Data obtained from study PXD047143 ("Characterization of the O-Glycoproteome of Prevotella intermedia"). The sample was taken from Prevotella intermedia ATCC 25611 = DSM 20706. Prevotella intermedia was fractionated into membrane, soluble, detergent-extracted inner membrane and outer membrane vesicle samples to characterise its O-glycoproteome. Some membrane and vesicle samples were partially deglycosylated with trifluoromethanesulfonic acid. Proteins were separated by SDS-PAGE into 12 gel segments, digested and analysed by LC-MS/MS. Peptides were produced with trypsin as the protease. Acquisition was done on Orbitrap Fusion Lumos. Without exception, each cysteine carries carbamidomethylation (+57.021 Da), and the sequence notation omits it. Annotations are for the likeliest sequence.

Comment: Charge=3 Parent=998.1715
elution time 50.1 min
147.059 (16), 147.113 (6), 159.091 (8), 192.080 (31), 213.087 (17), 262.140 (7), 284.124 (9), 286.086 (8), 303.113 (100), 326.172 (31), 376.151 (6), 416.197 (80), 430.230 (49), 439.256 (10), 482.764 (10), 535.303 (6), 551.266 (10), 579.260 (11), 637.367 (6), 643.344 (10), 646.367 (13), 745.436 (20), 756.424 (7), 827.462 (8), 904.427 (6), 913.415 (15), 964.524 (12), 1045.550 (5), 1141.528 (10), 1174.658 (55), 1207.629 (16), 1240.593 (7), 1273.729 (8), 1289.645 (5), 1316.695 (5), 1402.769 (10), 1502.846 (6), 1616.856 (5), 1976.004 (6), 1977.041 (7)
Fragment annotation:
  147.113 y(1)
  262.140 y(2)
  430.230 y(4)
  643.344 y(6)
  756.424 y(7)
  827.462 y(8)
  964.524 y(9)
  482.764 y(9)^2+
  1174.658 y(11)
  1273.729 y(12)
  637.367 y(12)^2+
  1402.769 y(13)
  1616.856 y(15)
  1976.004 y(18)
  1207.629 y(22)^2+
  303.113 b(2)
  416.197 b(3)
  579.260 b(4)
  904.427 b(7)
  286.086 b(2)-17
  147.059 a(1)
  551.266 a(4)
  213.087 internal PD
  284.124 internal PAD
  326.172 internal PDI
  376.151 internal YPD
  439.256 internal PDIL
  646.367 internal PIHAIN
Peptide: [+43.0058]-MQLYPDILTEEDVEVPIHAINVPADK (high)
Modifications: carbamylation on the N-terminus | Share of listed intensity explained: 81% | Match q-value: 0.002 | Observed mass: 2991.493 Da